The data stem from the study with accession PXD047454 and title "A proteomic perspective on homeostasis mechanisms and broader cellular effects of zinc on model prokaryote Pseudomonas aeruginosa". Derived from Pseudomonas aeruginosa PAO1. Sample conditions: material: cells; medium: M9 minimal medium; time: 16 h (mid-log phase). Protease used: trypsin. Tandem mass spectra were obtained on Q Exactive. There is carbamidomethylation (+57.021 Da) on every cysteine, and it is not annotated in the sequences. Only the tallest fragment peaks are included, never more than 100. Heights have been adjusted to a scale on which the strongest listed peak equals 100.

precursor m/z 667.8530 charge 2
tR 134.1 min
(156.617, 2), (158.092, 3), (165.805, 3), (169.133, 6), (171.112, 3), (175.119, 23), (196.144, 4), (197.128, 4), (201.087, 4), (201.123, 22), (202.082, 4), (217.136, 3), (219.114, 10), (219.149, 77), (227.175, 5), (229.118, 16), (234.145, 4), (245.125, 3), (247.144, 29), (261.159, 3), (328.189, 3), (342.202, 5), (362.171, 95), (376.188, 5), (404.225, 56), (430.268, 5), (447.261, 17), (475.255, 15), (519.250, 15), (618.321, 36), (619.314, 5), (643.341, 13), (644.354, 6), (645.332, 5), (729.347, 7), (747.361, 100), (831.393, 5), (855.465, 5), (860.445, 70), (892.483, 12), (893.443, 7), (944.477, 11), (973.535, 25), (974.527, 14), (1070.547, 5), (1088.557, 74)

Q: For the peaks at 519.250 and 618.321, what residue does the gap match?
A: A difference of 99.071 is observed; it matches valine (V), residue mass 99.068.

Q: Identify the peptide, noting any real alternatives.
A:
- FVDLIEVDAASR (99%)

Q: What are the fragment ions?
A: y7 747.361, b3 362.171, a2 219.149, y10 1088.557, y8 860.445, y4 404.225, y6 618.321, b2 247.144, y9 973.535, y1 175.119, internal-DL-CO 201.123, a4 447.261, internal-DL 229.118, b4 475.255, y5 519.250, y7-H2O 729.347, internal-DLI 342.202, y10-H2O 1070.547, internal-LI 227.175, y2-NH3 245.125, internal-VDL 328.189, y1-NH3 158.092